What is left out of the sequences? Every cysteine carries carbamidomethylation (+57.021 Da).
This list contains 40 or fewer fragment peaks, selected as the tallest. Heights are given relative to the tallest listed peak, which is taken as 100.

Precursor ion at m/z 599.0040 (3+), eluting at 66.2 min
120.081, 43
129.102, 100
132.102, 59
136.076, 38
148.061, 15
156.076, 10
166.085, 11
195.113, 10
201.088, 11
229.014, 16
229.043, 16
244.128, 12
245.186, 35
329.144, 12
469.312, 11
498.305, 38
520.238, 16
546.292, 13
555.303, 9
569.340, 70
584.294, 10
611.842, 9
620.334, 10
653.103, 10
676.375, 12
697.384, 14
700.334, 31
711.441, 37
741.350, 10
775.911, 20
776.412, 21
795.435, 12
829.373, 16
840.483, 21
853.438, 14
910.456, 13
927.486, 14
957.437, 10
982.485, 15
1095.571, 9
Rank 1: KAQGIAPEDKAIQAELL [99%]
PTMs: none
Molecular formula: C79H135N21O26
Monoisotopic mass: 1793.9887 Da
Precursor mass error: +0.8 ppm
Explained intensity: 38%
Source protein: Peptidyl-prolyl cis-trans isomerase D (PPID, Q08752)
Protein positions: 332-348
Protein's organism: Homo sapiens
Neutral mass: 1793.990 Da
Peak annotations:
120.081, 43 ?
129.102, 100 ?
132.102, 59 y1
136.076, 38 ?
148.061, 15 ?
156.076, 10 ?
166.085, 11 ?
195.113, 10 ?
201.088, 11 ?
229.014, 16 ?
229.043, 16 ?
244.128, 12 ?
245.186, 35 y2
329.144, 12 internal-QAE
469.312, 11 ?
498.305, 38 b5
520.238, 16 ?
546.292, 13 b11-H2O++
555.303, 9 b11++
569.340, 70 b6
584.294, 10 ?
611.842, 9 b12++
620.334, 10 ?
653.103, 10 ?
676.375, 12 ?
697.384, 14 y13-NH3++
700.334, 31 ?
711.441, 37 ?
741.350, 10 ?
775.911, 20 b15++
776.412, 21 b15++ 13C
795.435, 12 b8
829.373, 16 ?
840.483, 21 ?
853.438, 14 ?
910.456, 13 b9
927.486, 14 ?
957.437, 10 ?
982.485, 15 ?
1095.571, 9 ?
Further peaks fit a co-eluting peptide: KLQVELEQEYQDKF (3+, m/z 599.64): y1 166.085, b4 469.312, y5 700.334, b6 711.441, y6 829.373, b7 840.483

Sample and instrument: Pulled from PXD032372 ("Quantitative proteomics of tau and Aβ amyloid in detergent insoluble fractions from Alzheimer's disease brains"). The sample comes from Homo sapiens. Conditions of this sample: material: frontal cortex; clinical group: Alzheimer's disease. Digested with Lys-N. Tandem mass spectra were obtained on Orbitrap Eclipse by means of HCD fragmentation.